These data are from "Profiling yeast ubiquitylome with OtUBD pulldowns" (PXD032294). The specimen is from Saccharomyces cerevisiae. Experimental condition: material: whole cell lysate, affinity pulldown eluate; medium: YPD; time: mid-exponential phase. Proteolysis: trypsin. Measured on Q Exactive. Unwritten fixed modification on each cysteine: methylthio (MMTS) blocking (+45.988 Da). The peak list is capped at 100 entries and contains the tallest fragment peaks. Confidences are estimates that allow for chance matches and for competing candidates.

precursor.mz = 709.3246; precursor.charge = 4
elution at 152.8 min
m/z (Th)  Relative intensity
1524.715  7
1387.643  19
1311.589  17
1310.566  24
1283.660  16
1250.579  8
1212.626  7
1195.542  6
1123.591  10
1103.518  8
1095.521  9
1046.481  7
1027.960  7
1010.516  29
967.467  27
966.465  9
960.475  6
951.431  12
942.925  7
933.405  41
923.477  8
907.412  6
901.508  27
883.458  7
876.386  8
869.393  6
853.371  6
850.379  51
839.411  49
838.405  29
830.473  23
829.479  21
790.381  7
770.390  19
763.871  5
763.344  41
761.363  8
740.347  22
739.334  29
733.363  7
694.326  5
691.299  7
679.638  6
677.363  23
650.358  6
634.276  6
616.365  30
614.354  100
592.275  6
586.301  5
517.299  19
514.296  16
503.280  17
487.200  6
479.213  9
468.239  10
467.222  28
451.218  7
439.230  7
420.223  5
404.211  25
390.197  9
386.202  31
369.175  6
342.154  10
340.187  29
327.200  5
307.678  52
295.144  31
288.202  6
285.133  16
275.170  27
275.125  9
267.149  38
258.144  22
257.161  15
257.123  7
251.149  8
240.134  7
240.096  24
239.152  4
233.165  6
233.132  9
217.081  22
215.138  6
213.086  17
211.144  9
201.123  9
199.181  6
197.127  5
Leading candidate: SEIHFFDGLGFHHPDFTSCPIEQK
Estimated confidence: almost certain
Calculated monoisotopic mass: 2833.2629 Da | Share of listed intensity explained: 45% | Backbone bonds with an ion: 17 of 23 | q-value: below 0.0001 | Protein's organism: Saccharomyces cerevisiae | Neutral mass: 2833.269 Da | Residues the ladder does not order: S1-E2, I3-H4, P14-F16, Q23-K24
Marked peaks: 275.170 is y2, 404.211 is y3, 517.299 is y4, 614.354 is y5, 307.678 is y5^2, 763.344 is y6, 850.379 is y7, 951.431 is y8, 1310.566 is y11, 217.081 is b2, 467.222 is b4, 761.363 is b6, 876.386 is b7, 933.405 is b8, 1046.481 is b9, 1103.518 is b10, 1250.579 is b11, 1387.643 is b12, 694.326 is b12^2, 1524.715 is b13, 257.161 is y2-H2O, 258.144 is y2-NH3, 386.202 is y3-H2O, 942.925 is y16-NH3^2, 439.230 is a4, 733.363 is a6, 340.187 is internal PIE, 342.154 is internal GFH, 479.213 is internal GFHH, 487.200 is internal HHPD